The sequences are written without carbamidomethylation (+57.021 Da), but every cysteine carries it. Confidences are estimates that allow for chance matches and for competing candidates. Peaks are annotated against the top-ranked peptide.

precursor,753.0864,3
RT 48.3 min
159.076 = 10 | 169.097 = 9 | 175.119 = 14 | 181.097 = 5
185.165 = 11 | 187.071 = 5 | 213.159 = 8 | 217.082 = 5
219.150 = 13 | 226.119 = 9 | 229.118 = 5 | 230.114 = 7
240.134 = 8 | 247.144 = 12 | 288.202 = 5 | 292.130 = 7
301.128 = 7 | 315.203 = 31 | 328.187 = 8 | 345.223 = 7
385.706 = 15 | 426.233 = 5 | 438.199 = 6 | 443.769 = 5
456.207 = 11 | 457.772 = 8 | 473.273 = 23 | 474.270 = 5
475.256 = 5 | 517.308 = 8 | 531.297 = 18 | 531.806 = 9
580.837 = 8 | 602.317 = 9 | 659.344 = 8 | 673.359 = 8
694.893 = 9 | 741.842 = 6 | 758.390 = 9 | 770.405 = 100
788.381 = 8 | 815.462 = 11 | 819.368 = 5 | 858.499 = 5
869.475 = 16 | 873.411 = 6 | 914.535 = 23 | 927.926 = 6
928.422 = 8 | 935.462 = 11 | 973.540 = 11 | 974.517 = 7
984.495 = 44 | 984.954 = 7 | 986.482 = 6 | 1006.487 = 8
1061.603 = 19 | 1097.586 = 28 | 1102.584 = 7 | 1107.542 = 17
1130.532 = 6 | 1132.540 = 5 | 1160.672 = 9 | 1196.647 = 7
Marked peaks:
315.203	y(3)
602.317	y(6)
673.359	y(7)
770.405	y(8)
385.706	y(8)^2
869.475	y(9)
984.495	y(10)
1097.586	y(11)
1196.647	y(12)
815.462	b(8)
914.535	b(9)
457.772	b(9)^2
1061.603	b(10)
531.297	b(10)^2
1160.672	b(11)
580.837	b(11)^2
694.893	b(13)^2
426.233	y(4)-H2O
226.119	b(2)-H2O
328.187	b(6)-H2O^2
159.076	int SA
169.097	int PA
185.165	int VI-CO
213.159	int VI
217.082	int SE
219.150	int VF-CO
229.118	int ID
230.114	int SAA
240.134	int PAA
247.144	int VF
456.207	int PAASE
475.256	int FVID
Candidate: DKKLTSAAVFVIDVPAASEPAK
Estimated confidence: 0.90
Formula: C102H169N25O32 | Precursor mass error: +0.4 ppm | Bonds covered: 10 of 21 | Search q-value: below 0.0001 | Source protein: Branched-chain amino acid ABC transporter, amino acid-binding protein (FRAAL3527, Q0RJZ0) | Position in protein: 209-230 | Order taken from the database: D1-A8, A17-E19, P20-K22

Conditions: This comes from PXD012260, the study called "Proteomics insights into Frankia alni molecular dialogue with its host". In terms of species, the sample is from Frankia alni ACN14a. Conditions of this sample: strain: ACN14a. Protease used: trypsin. The experiment used Q Exactive as its mass spectrometer.